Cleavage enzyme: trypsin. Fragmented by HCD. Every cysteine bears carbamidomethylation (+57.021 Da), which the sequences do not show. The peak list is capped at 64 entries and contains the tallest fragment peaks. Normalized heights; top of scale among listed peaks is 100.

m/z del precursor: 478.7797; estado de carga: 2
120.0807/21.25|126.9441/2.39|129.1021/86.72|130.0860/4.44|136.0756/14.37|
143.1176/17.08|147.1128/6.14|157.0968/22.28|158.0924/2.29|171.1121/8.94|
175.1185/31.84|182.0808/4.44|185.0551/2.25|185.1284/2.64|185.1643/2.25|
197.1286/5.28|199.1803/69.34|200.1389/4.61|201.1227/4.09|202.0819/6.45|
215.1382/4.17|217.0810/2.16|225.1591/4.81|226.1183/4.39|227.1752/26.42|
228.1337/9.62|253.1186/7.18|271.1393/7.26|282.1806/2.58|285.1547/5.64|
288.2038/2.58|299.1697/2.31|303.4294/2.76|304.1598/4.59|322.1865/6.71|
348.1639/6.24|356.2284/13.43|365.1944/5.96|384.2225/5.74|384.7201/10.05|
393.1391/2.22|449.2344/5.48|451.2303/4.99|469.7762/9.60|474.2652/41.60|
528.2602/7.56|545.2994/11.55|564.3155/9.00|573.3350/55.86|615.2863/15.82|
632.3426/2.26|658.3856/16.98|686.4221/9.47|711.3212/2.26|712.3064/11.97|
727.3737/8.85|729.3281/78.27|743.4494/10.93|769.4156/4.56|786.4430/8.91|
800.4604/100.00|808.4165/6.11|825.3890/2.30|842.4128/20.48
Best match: GVGGIVGIER, 0.99
Mods: none
Elemental formula: C41H73N13O13
Error: -0.2 ppm
Observed mass: 955.545 Da
Residues whose order the peaks leave open: G1-V2, G7-I8
Fragment annotation: a2 = 129.1021 | int. GI-CO = 143.1176 | b2 = 157.0968 | y1-NH3 = 158.0924 | int. GI = 171.1121 | y1 = 175.1185 | int. GGI = 228.1337 | b4 = 271.1393 | y2 = 304.1598 | a5 = 356.2284 | b5 = 384.2225 | precursor-H2O++ = 469.7762 | y4 = 474.2652 | y5 = 573.3350 | y6 = 686.4221 | y8 = 800.4604